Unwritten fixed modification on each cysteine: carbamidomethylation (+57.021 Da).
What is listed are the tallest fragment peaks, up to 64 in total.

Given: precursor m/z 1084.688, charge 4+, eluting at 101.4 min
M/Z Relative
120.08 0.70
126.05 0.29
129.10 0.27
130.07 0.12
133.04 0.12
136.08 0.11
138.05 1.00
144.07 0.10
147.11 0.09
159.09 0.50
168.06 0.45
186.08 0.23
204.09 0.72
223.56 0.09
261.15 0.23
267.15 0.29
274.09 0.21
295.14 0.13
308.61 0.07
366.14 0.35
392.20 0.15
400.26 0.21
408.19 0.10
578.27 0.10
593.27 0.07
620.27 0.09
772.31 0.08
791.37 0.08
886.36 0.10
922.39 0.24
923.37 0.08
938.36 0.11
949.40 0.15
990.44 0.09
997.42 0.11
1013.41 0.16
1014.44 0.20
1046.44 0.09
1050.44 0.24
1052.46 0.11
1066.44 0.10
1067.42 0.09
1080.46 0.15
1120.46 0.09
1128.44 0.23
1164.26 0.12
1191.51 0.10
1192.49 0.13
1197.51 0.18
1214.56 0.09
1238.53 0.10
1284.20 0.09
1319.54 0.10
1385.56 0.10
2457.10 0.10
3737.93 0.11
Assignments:
  120.08 imm. F
  159.09 imm. W
  267.15 a2
  129.10 y1-18
  922.39 b8
  1050.44 b9
  1128.44 y9
  261.15 y2
  1197.51 b10
  1013.41 y8
  949.40 b16-18^2+
  295.14 b2
  133.04 imm. C(cam)
  408.19 y3
  147.11 y1
Matches:
1) FFTSHNGMQFSTWDNDNDKFEGNCAEQDGSGW[Dioxidation]WM[Oxidation]NK 15%
2) FFTSHNGMQFSTWDNDNDKFEGNCAEQDGSGWW[Dioxidation]M[Oxidation]NK 15%
3) FFTSHNGMQFSTWDNDNDKFEGNCAEQDGSGW[Dioxidation]W[Oxidation]MNK 10%

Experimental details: The sample comes from Homo sapiens. Recorded for this sample: material: L-PRF conditioned medium; extract: conditioned medium, 3 kDa ultrafiltration. Digestion of the proteins employed trypsin. Instrument: LTQ Orbitrap Elite; fragmentation: HCD.